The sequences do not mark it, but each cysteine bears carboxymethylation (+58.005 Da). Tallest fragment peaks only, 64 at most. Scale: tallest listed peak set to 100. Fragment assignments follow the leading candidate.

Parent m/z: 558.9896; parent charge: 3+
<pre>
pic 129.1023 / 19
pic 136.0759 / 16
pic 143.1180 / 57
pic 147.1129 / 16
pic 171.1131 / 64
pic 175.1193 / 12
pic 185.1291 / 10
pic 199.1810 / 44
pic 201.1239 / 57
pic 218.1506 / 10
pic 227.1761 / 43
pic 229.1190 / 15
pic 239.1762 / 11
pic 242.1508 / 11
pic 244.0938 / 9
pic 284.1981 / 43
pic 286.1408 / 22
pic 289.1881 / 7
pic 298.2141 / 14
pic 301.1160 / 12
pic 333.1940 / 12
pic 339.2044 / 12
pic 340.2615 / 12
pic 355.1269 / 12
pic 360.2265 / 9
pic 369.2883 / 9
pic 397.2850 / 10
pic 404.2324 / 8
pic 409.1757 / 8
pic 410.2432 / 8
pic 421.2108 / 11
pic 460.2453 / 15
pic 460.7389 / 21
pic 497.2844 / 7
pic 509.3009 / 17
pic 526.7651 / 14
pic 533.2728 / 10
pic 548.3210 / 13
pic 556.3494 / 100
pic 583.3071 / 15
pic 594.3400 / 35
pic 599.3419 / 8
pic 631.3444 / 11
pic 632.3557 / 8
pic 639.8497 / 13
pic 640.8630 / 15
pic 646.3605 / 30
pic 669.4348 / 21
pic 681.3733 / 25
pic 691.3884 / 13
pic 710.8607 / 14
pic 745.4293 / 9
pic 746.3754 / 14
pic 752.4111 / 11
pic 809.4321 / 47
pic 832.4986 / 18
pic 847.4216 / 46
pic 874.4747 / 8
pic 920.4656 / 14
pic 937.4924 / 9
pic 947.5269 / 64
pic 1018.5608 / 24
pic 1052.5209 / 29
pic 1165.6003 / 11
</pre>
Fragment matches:
129.1023 → y1-H2O
143.1180 → a2
147.1129 → y1
171.1131 → b2
185.1291 → internal AL
199.1810 → internal LL-CO
201.1239 → y2-NH3
218.1506 → y2
227.1761 → internal LL
229.1190 → internal LD
244.0938 → internal DQ
284.1981 → b3
289.1881 → y3
298.2141 → internal ALL
301.1160 → internal DQG
340.2615 → internal LLL
360.2265 → y4
369.2883 → a4
397.2850 → b4
460.2453 → y10-H2O++
460.7389 → y10-NH3++
497.2844 → y5
526.7651 → y11++
583.3071 → y12++
594.3400 → y6
631.3444 → y13-NH3++
639.8497 → y13++
681.3733 → y7
752.4111 → y8
809.4321 → y9
920.4656 → y10-NH3
937.4924 → y10
1052.5209 → y11
1165.6003 → y12
Top hit: VALLLLDQGASPHAAAK [0.99]
Mods: none
Formula: C75H127N21O22
Mass error: +0.3 ppm
Intensity explained: 56%
Bond coverage: 15 of 16
Species: Homo sapiens
Precursor neutral mass: 1673.947 Da

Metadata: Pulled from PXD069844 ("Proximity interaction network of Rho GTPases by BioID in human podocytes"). Origin (species): Homo sapiens. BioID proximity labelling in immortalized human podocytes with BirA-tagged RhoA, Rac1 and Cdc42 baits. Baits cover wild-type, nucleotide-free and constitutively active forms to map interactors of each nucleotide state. Enzyme: trypsin. Mass spectrometer: Orbitrap Fusion.